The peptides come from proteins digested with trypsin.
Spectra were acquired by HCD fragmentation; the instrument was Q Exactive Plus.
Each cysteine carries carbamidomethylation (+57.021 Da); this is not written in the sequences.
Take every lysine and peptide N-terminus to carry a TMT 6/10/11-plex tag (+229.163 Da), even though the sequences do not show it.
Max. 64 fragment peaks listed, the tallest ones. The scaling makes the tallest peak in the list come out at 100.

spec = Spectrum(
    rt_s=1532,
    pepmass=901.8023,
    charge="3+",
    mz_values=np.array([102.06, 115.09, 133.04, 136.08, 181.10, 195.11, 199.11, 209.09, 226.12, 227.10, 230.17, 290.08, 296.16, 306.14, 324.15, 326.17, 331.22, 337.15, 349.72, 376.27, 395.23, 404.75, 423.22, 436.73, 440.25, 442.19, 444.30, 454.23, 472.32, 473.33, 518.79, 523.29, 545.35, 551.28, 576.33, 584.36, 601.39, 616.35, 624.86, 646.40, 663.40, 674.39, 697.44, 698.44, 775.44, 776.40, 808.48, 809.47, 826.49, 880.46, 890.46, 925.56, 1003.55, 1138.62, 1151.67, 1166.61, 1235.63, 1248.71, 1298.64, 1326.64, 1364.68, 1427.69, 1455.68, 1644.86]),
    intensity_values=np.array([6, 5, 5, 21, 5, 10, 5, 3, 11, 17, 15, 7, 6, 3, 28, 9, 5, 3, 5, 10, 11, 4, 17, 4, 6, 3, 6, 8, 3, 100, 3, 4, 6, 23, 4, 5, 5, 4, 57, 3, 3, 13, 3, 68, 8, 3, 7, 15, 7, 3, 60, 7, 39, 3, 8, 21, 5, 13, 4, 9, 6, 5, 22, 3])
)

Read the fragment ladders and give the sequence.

The precursor at m/z 901.8023 with charge 3+ has a neutral mass of 2702.385 Da.

y ladder, starting at 19.018 for water plus a proton, read from the C-terminus:
y1 376.27: +357.25 = K(+229.16)
y2 473.33: +97.06 = P
y3 601.39: +128.06 = Q
y4 698.44: +97.05 = P
y5 826.49: +128.05 = Q
y6 925.56: +99.07 = V
y8 1151.67: +226.11 = a mass that would fit E + P
y9 1248.71: +97.04 = P
Difference between MH+ and the last y ion: 1454.68 = an unread stretch

Series: b; read from: N-terminus; start: a proton (1.007):
b1 331.22: +330.21 = T with the terminal +229.16
b2 444.30: +113.08 = L/I
b3 545.35: +101.05 = T
b4 674.39: +129.04 = E
b5 775.44: +101.05 = T
b6 890.46: +115.02 = D
b7 1003.55: +113.09 = L/I
b8 1166.61: +163.06 = Y
b9 1326.64: +160.03 = C(+57.02)
b10 1455.68: +129.04 = E

The steps fix TLTETDLYCEP[226.11 Da]VQPQPK, where a mass stands for residues that they leave open. Read L as L or I.

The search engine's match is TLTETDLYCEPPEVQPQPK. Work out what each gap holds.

PE accounts for the 226.11 gap (calc. 226.095).
Calculated mass 2702.388 Da; observed 2702.385 Da.

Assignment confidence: almost certain, 99%
Assignments: imm(E) = 102.06, imm(C(cam)) = 133.04, imm(Y) = 136.08, int PP = 195.11, int EP-CO = 199.11, int EP-H2O = 209.09, int QP = 226.12, int EP = 227.10, intact tag = 230.17, int CE = 290.08, int EPP-H2O = 306.14, int EPP = 324.15, int PEV = 326.17, b1 = 331.22, y4++ = 349.72, y1 = 376.27, int PPEV = 423.22, b2 = 444.30, int PEVQ = 454.23, y2 = 473.33, b3 = 545.35, int PPEVQ = 551.28, y3-NH3 = 584.36, y3 = 601.39, y9-NH3++ = 616.35, y9++ = 624.86, a4 = 646.40, b4 = 674.39, y4 = 698.44, b5 = 775.44, y5-NH3 = 809.47, y5 = 826.49, b6 = 890.46, y6 = 925.56, b7 = 1003.55, a8 = 1138.62, y8 = 1151.67, b8 = 1166.61, y9 = 1248.71, a9 = 1298.64, b9 = 1326.64, a10 = 1427.69, b10 = 1455.68